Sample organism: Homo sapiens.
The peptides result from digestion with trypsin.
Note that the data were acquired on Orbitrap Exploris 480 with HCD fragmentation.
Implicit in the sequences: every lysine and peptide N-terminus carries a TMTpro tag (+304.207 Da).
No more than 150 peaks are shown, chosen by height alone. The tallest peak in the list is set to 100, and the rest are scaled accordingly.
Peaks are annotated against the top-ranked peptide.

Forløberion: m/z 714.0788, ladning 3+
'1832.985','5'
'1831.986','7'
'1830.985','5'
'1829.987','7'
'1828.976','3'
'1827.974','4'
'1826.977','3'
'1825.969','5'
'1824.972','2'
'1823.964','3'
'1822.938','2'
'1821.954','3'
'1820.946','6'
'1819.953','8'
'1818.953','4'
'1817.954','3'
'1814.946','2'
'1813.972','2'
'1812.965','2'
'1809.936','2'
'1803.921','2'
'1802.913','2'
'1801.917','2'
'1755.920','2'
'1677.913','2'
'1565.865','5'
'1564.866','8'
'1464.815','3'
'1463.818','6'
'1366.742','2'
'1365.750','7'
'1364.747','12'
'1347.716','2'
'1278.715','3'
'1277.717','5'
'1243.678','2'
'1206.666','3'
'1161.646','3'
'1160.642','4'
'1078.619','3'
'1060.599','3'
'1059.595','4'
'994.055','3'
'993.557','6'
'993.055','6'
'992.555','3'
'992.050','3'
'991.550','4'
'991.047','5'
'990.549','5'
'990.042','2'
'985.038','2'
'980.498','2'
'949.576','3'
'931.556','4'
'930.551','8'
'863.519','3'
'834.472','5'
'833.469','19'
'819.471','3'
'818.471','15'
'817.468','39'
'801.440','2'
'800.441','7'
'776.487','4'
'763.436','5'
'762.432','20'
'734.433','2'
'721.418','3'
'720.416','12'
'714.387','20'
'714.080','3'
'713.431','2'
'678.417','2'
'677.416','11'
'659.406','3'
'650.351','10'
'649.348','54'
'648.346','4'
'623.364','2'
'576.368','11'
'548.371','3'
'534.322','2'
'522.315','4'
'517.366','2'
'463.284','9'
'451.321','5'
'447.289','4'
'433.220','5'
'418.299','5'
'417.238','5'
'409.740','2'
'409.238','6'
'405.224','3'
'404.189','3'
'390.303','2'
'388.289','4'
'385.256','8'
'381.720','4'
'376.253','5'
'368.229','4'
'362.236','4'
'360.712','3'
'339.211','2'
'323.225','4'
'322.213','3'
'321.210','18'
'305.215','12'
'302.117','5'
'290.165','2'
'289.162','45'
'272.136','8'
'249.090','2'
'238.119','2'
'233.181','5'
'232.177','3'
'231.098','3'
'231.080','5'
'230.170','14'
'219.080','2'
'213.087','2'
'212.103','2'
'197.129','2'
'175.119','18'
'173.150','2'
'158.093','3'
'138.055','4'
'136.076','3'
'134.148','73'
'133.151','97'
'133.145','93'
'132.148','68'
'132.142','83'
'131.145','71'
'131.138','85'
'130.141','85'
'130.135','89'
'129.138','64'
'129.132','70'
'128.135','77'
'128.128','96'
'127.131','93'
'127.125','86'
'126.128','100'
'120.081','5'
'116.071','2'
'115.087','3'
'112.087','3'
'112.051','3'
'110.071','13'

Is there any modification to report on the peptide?
None to report.

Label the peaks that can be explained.
175.119	y1 +R
289.162	y2 +N
404.189	y3 +D
949.576	y5 +LK
1078.619	y6 +E
1277.717	y8 +AQ
1364.747	y9 +S
1463.818	y10 +V
1564.866	y11 +T
362.236	b1 +G
463.284	b2 +T
576.368	b3 +I
677.416	b4 +T
776.487	b5 +V
863.519	b6 +S
158.093	y1-NH3
272.136	y2-NH3
1347.716	y9-NH3
659.406	b4-H2O
548.371	a3
714.080	precursor+++
112.087	R-NH3 immonium
305.215	whole tag
126.128	reporter ion
127.125	reporter ion
127.131	reporter ion
128.128	reporter ion
128.135	reporter ion
129.132	reporter ion
129.138	reporter ion
130.135	reporter ion
130.141	reporter ion
131.138	reporter ion
131.145	reporter ion
132.142	reporter ion
132.148	reporter ion
133.145	reporter ion
133.151	reporter ion
134.148	reporter ion
290.165	y2 13C
678.417	b4 13C
1278.715	y8 13C
1365.750	y9 13C
1366.742	y9 13C2
1464.815	y10 13C
1565.865	y11 13C

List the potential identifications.
GTITVSAQELKDNR [0.99]

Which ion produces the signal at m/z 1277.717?
The peak at m/z 1277.717 is assigned to y8, which represents the last 8 residues (AQELKDNR), charge 1+.

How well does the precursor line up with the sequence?
Calculated m/z 714.0788 implies an error of 0.0 ppm.

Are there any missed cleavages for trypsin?
Count: 1. Location: after K11.

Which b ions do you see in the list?
b1, b2, b3, b4, b5 and b6.